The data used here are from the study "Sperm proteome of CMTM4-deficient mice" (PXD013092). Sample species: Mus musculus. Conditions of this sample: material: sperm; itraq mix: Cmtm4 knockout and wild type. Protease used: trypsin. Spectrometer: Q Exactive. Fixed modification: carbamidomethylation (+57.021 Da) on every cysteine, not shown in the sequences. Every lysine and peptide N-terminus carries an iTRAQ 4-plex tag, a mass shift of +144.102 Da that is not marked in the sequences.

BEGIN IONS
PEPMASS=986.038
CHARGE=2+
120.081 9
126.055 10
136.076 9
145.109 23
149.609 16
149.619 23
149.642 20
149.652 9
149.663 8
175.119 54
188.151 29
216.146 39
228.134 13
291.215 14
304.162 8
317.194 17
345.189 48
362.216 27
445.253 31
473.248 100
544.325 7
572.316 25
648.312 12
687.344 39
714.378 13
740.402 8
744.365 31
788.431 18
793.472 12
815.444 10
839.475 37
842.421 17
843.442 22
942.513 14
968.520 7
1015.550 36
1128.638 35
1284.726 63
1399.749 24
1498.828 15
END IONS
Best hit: AEQVDGVINLGNSLIER 99%
PTMs: only the fixed ones; Bond coverage: 11 of 16; Protein: Spectrin alpha chain, erythrocytic 1 (Spta1, P08032); Residues: 1550-1566; Measured neutral mass: 1970.061 Da; Order not fixed by the main ion series: N9-L10, G11-I15
Marked peaks:
- y1, 175.119
- y2, 304.162
- y7, 788.431
- y9, 1015.550
- y10, 1128.638
- y12, 1284.726
- y13, 1399.749
- y14, 1498.828
- b1, 216.146
- b2, 345.189
- b3, 473.248
- b4, 572.316
- b5, 687.344
- b6, 744.365
- y6-NH3, 714.378
- a1, 188.151
- a2, 317.194
- a3, 445.253
- a4, 544.325
- internal QV, 228.134
- whole tag, 145.109